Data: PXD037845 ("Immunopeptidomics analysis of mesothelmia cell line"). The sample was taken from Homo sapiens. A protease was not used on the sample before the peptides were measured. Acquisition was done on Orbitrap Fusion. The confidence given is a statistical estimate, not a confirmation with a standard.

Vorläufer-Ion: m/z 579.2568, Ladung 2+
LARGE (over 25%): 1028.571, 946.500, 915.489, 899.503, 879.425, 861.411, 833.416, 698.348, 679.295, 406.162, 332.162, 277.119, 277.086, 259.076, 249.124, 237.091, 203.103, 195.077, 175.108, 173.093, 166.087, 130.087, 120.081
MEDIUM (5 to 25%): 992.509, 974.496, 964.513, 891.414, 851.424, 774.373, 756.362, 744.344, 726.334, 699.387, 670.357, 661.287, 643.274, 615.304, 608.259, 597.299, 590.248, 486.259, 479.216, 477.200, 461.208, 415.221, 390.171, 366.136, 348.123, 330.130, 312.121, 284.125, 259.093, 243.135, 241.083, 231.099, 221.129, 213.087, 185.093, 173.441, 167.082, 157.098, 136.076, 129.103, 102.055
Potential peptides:
  TTFEEALEM[Oxidation]A 0.99
Chemical formula: C49H76N10O20S; Monoisotopic mass: 1156.4958 Da; Precursor error: +2.8 ppm; Matched intensity: 43%; Cleavages seen: 6 of 9; Organism: Homo sapiens; Neutral mass: 1156.499 Da; Residues the ladder does not order: F3-E4, M9-A10
Explained peaks:
m/z 237.091: y2+
m/z 366.136: y3+
m/z 203.103: b2+
m/z 479.216: b4+
m/z 608.259: b5+
m/z 679.295: b6+
m/z 173.093: y2-CH4SO+
m/z 348.123: y3-H2O+
m/z 415.221: y4-CH4SO+
m/z 486.259: y5-CH4SO+
m/z 615.304: y6-CH4SO+
m/z 744.344: y7-CH4SO+
m/z 891.414: y8-CH4SO+
m/z 185.093: b2-H2O+
m/z 332.162: b3-H2O+
m/z 461.208: b4-H2O+
m/z 590.248: b5-H2O+
m/z 661.287: b6-H2O+
m/z 774.373: b7-H2O+
m/z 175.108: a2+
m/z 312.121: internal EEA-H2O
m/z 330.130: internal EEA
m/z 390.171: internal LEM[Oxidation]
m/z 406.162: internal FEE
m/z 477.200: internal FEEA
m/z 102.055: E immonium
m/z 120.081: F immonium
Apparently also in the isolation window: EESLRTYLF/2 at m/z 579.30, with y1+ 166.087, b2+ 259.093, y5+ 699.387, b7+ 879.425, y7+ 899.503, b8+ 992.509